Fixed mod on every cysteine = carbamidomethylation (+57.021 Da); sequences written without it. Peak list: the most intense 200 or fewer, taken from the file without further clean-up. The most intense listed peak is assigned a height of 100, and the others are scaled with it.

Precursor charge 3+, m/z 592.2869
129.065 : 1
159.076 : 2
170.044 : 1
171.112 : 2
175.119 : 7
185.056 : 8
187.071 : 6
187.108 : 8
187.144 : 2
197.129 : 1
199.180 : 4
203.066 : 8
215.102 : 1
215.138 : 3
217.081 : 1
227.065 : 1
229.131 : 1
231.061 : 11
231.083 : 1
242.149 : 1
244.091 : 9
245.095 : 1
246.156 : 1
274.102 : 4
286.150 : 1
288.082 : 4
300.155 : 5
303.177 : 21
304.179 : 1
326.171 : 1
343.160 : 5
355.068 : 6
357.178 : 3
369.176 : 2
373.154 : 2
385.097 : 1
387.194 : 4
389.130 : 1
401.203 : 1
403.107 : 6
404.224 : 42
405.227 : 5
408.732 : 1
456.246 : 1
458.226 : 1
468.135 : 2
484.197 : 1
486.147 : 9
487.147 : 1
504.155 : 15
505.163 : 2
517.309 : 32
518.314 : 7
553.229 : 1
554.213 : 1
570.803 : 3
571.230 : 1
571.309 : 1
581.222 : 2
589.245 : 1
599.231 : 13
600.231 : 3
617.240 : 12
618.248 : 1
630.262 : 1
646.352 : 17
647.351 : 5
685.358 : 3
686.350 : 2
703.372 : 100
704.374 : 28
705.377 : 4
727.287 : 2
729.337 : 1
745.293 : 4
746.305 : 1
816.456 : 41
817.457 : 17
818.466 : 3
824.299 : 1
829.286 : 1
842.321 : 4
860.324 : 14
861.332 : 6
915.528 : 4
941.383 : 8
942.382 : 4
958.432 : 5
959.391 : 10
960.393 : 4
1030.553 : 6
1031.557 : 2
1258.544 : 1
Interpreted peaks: 175.119 = y1, 246.156 = y2, 303.177 = y3, 404.224 = y4, 517.309 = y5, 646.352 = y6, 703.372 = y7, 816.456 = y8, 408.732 = y8++, 915.528 = y9, 1030.553 = y10, 231.061 = b2, 288.082 = b3, 403.107 = b4, 504.155 = b5, 617.240 = b6, 745.293 = b7, 860.324 = b8, 959.391 = b9, 1258.544 = b12, 229.131 = y2-NH3, 286.150 = y3-NH3, 387.194 = y4-NH3, 685.358 = y7-H2O, 686.350 = y7-NH3, 570.803 = y11-H2O++, 385.097 = b4-H2O, 486.147 = b5-H2O, 599.231 = b6-H2O, 727.287 = b7-H2O, 842.321 = b8-H2O, 941.383 = b9-H2O, 203.066 = a2, 589.245 = a6, 129.065 = int. GA, 159.076 = int. TG, 171.112 = int. LG, 187.071 = int. GE, 187.108 = int. DV-CO, 187.144 = int. TI-CO, 197.129 = int. TI-H2O, 215.102 = int. DV, 215.138 = int. TI, 217.081 = int. DT, 242.149 = int. IQ, 244.091 = int. QD, 274.102 = int. GDT, 300.155 = int. LGE, 343.160 = int. QDV, 357.178 = int. IQD, 389.130 = int. DGDT, 401.203 = int. GEIT, 456.246 = int. IQDV, 458.226 = int. DTIQ, 245.095 = int. QD 13C, 304.179 = y3 13C, 405.227 = y4 13C, 487.147 = b5-H2O 13C, 505.163 = b5 13C, 518.314 = y5 13C, 571.309 = y11-H2O++ 13C, 600.231 = b6-H2O 13C, 618.248 = b6 13C, 647.351 = y6 13C, 704.374 = y7 13C, 705.377 = y7 13C2, 817.457 = y8 13C, 818.466 = y8 13C2, 861.332 = b8 13C, 942.382 = b9-H2O 13C, 960.393 = b9 13C, 1031.557 = y10 13C
Interpretation: DDGDTIQDVLGEITGAR (high, 99%)
Modified residues: none
Monoisotopic mass: 1773.8381 Da
Explained intensity: 92%
Backbone bonds with an ion: 15 of 16
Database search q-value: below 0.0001
Protein match: Glutaredoxin-2, mitochondrial (NEZAVI_LOCUS13809, A0A9P0HP51)
Position in protein: 123-139

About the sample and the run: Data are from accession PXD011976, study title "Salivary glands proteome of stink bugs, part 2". Biological source: Nezara viridula. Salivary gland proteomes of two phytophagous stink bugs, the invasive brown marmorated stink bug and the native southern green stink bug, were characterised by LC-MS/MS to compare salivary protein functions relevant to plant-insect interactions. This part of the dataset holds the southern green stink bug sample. Sample conditions: material: salivary glands; sex and stage: mature female; extract: soluble protein extract, trypsin digest. The proteins underwent trypsin digestion. Measured on Q Exactive Plus.